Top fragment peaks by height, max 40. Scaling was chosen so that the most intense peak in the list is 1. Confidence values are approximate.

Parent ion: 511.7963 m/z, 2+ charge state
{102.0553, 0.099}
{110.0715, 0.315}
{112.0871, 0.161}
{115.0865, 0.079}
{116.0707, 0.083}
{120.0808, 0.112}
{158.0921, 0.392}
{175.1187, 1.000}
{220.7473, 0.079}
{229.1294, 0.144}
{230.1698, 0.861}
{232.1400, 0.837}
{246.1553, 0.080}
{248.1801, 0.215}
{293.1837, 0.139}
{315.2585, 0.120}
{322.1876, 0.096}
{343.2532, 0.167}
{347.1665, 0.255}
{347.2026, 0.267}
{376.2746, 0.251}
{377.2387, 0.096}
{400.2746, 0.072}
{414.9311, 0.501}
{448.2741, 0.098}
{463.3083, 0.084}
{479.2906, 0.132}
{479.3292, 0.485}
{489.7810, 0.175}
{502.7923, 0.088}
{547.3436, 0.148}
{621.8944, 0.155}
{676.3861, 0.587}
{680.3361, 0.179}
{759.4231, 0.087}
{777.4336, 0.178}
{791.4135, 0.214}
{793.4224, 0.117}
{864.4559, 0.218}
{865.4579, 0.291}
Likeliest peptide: [TMT6plex]-LGFETAR
Certainty: near certain
Mods: a TMT 6/10/11-plex tag on the N-terminus
Elemental formula: C43[13C]4H76N11[15N]O13
Calculated mass: 1021.5759 Da
Error: +2.1 ppm
Explained intensity: 49%
Bonds covered: 6 of 6
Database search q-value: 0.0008
Protein match: 3-isopropylmalate dehydrogenase (leuB, A0A6P1ZGP7)
Protein positions: 175-181
Peak labels:
ion	m/z
Imm-E	102.06
Imm-R-NH3	112.09
Imm-F	120.08
y1-NH3	158.09
y1	175.12
y2-NH3	229.13
intact tag	230.17
y2	246.16
a1	315.26
b1	343.25
y3	347.20
b2	400.27
prec-H2O 2+	502.79
b3	547.34
b4	676.39
y6	680.34
b5-H2O	759.42
b5	777.43

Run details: The material is from Oceanidesulfovibrio marinus. Recorded for this sample: run type: fraction series; strain: CS1; material: cells. The sample was digested using trypsin. The peptide ions were fragmented by HCD; the mass spectrometer was Q Exactive Plus.